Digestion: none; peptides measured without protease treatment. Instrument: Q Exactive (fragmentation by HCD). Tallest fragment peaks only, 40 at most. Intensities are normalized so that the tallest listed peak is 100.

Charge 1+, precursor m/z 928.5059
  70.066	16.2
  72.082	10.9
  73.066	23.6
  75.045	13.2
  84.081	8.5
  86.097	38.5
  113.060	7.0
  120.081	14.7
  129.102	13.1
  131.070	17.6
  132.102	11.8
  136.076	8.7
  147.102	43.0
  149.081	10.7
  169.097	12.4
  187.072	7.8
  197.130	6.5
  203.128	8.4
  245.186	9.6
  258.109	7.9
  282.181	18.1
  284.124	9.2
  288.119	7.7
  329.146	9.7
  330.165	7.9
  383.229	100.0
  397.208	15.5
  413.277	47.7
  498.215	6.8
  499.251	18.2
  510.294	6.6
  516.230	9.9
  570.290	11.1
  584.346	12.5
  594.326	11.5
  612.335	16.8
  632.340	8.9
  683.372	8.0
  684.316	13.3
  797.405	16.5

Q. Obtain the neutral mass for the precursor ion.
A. Result 927.499 Da; calc: (m/z − 1.00728) × 1.

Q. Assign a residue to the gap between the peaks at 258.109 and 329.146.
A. Between the peaks lies a gap of 71.037, matching alanine (A), for which the residue mass is 71.037.

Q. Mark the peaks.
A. 86.097 immonium L/I | 132.102 y1+ | 187.072 b2+ | 258.109 b3+ | 329.146 b4+ | 499.251 b6+ | 594.326 b7-H2O+ | 612.335 b7+ | 683.372 b8+

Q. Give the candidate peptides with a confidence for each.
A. GEAALGIANL 0.90

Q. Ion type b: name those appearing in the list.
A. b2, b3, b4, b6, b7 and b8.

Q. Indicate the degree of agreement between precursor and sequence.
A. theoretical_mz=928.5098; error=-4.2 ppm.